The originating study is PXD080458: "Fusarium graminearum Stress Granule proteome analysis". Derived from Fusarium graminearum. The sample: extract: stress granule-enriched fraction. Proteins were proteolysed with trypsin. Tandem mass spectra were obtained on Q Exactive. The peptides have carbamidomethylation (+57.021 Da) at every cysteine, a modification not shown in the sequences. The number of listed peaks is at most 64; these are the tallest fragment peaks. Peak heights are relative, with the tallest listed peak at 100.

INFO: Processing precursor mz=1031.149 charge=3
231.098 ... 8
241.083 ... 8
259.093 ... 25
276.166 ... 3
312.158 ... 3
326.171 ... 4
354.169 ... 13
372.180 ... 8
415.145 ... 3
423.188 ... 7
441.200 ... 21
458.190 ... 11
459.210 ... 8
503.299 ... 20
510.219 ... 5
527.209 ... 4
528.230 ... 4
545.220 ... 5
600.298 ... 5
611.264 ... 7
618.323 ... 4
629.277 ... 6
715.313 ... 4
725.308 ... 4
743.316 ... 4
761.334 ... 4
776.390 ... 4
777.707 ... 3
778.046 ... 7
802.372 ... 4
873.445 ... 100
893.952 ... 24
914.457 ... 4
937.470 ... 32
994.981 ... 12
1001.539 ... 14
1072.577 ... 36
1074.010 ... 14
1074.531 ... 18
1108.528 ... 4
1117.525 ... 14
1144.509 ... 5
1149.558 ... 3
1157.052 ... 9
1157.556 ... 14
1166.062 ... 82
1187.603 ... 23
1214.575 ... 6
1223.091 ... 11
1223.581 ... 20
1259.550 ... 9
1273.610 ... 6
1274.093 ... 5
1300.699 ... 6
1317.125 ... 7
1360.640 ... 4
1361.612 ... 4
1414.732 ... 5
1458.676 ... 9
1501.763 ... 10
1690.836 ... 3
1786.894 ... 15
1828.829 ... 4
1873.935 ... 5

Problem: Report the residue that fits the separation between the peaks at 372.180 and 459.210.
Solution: The residue mass of serine (S) is 87.032, which matches the gap of 87.030.

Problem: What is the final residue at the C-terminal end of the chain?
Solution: Residue: arginine (R).

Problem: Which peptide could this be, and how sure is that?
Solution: EELSSTNPSSADSPSTSNIDAKPSADQVTR
Match probability: 99%

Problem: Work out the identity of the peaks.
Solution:
| m/z | ion |
|---|---|
| 231.10 | a2 |
| 241.08 | b2-H2O |
| 259.09 | b2 |
| 276.17 | y2 |
| 354.17 | b3-H2O |
| 372.18 | b3 |
| 441.20 | b4-H2O |
| 458.19 | internal PSSAD |
| 459.21 | b4 |
| 503.30 | y4 |
| 528.23 | b5-H2O |
| 545.22 | internal PSSADS |
| 600.30 | internal PSTSNI |
| 618.32 | y5 |
| 629.28 | b6-H2O |
| 743.32 | b7-H2O |
| 761.33 | b7 |
| 776.39 | y7 |
| 873.45 | y8 |
| 893.95 | y17++ |
| 937.47 | y18++ |
| 994.98 | y19++ |
| 1001.54 | y9 |
| 1072.58 | y10 |
| 1074.01 | y21++ |
| 1108.53 | y22-H2O++ |
| 1117.53 | y22++ |
| 1157.05 | y23-H2O++ |
| 1157.56 | y23-NH3++ |
| 1166.06 | y23++ |
| 1187.60 | y11 |
| 1214.58 | y24-NH3++ |
| 1223.09 | y24++ |
| 1273.61 | y25++ |
| 1300.70 | y12 |
| 1317.13 | y26++ |
| 1360.64 | y27++ |
| 1414.73 | y13 |
| 1501.76 | y14 |
| 1786.89 | y17 |
| 1873.94 | y18 |